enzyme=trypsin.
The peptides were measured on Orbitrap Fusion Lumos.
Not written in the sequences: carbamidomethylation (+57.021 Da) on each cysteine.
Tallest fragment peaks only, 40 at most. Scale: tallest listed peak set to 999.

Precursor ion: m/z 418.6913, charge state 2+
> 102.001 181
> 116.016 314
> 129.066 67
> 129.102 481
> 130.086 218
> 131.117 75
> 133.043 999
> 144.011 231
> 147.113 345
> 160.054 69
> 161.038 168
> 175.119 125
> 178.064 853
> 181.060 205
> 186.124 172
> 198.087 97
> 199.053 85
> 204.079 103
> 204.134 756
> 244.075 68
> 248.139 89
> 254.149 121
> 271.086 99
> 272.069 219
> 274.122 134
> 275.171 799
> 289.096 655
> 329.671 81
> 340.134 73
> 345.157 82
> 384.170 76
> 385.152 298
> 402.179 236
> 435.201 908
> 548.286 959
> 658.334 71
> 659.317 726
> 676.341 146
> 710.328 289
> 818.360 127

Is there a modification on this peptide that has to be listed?
No.

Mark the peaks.
m/z 175.119: y1
m/z 435.201: y3
m/z 548.286: y4
m/z 676.341: y6
m/z 289.096: b3
m/z 402.179: b4
m/z 658.334: y6-18
m/z 659.317: y6-17
m/z 329.671: y6-18^2+
m/z 271.086: b3-18
m/z 384.170: b4-18
m/z 133.043: a1
m/z 129.066: int(GA)

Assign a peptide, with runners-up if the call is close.
CGALMER
Certainty: 90%